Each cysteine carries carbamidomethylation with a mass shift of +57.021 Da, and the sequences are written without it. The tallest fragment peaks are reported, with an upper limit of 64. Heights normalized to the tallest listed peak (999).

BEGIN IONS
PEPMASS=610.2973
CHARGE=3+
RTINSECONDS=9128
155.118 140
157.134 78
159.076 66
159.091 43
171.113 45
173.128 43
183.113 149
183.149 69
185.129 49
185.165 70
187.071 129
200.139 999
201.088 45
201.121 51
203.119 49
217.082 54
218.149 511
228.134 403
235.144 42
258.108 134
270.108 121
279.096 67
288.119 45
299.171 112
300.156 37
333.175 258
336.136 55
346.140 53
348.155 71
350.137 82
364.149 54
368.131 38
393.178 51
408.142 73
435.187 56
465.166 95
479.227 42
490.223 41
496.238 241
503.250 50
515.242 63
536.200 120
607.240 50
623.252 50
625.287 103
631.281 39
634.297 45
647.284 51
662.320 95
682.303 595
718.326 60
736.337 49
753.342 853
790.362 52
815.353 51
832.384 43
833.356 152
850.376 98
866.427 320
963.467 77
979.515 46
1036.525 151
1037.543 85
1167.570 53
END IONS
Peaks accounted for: 218.149 y2; 333.175 y3; 496.238 y4; 625.287 y5; 682.303 y6; 753.342 y7; 866.427 y8; 979.515 y9; 1036.525 y10; 1167.570 y11; 228.134 b2; 299.171 b3; 515.242 b5; 662.320 b6; 850.376 b8; 963.467 b9; 201.121 y2-NH3; 833.356 b8-NH3; 200.139 a2; 157.134 int. IA-CO; 159.076 int. AS; 171.113 int. GL; 185.129 int. IA; 187.071 int. GE; 217.082 int. SE; 258.108 int. AGE; 270.108 int. ASE-H2O; 279.096 int. YD; 288.119 int. ASE; 336.136 int. FMG; 346.140 int. SEF-H2O; 350.137 int. GEY; 364.149 int. SEF; 408.142 int. EYD; 435.187 int. ASEF
ID: NIASEFMGLIAGEYDAK
Estimated probability: 0.99
Also possible: none found
Mods: none; Chemical formula: C81H125N19O27S; Precursor error: -0.7 ppm; Explained intensity: 78%; Backbone bonds with an ion: 13 of 16; Protein: Homogentisate 1,2-dioxygenase (hmgA, Q1LF37); Order not fixed by the main ion series: N1-I2, S4-E5, A16-K17

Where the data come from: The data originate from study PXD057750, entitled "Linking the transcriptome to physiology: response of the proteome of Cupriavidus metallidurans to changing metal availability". Species sampled: Cupriavidus metallidurans CH34. Recorded for this sample: medium: Tris-buffered mineral salt medium with sodium gluconate. Protease for the digest: trypsin. MS/MS on Orbitrap Exploris 480, fragmentation by HCD.